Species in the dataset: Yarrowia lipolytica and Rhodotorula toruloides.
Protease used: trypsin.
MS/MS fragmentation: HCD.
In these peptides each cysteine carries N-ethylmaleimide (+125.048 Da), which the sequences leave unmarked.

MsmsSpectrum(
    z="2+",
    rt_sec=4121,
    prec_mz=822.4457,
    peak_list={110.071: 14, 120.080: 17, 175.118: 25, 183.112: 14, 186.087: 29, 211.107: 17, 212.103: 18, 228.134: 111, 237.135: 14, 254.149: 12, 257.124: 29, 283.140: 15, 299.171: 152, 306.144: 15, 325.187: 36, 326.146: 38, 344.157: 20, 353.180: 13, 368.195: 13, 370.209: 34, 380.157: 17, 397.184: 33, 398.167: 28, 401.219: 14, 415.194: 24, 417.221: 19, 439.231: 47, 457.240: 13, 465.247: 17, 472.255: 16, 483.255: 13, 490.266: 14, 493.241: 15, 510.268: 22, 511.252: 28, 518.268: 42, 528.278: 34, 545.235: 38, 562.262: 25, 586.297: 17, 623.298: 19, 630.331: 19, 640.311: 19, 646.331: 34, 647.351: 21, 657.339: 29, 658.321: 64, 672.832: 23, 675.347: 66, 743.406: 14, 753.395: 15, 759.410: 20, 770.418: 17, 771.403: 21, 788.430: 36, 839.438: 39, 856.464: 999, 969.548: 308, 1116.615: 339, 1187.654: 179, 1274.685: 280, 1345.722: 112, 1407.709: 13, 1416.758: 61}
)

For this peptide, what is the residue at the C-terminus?
Residue: arginine (R).

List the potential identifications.
1. INAASAFLPLQTNQR, probability 99%

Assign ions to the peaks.
immonium F at 120.080; y1 at 175.118; int. NA at 186.087; b2-17 at 211.107; b2 at 228.134; int. NAA at 257.124; b3 at 299.171; int. SAF at 306.144; int. QTN-18 at 326.146; int. QTN at 344.157; b4-17 at 353.180; b4 at 370.209; y3 at 417.221; b5-18 at 439.231; b5 at 457.240; b6-18 at 510.268; b6-17 at 511.252; y4 at 518.268; b6 at 528.278; y5 at 646.331; a7 at 647.351; b7-18 at 657.339; b7-17 at 658.321; b7 at 675.347; y6 at 759.410; b8-18 at 770.418; b8-17 at 771.403; b8 at 788.430; y7-17 at 839.438; y7 at 856.464; y8 at 969.548; y9 at 1116.615; y10 at 1187.654; y11 at 1274.685; y12 at 1345.722; y13 at 1416.758

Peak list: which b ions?
b2, b3, b4, b5, b6, b7 and b8.

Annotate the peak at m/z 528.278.
m/z 528.278 is labelled b6, which refers to the first 6 residues (INAASA), charge 1+.

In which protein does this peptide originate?
HECT-type E3 ubiquitin transferase (RHTO0S_10e05402g, A0A061B5C4, Rhodotorula toruloides), residues 2555 to 2569; number of other genes with the same peptide: 2.

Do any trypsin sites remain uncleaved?
The peptide contains none.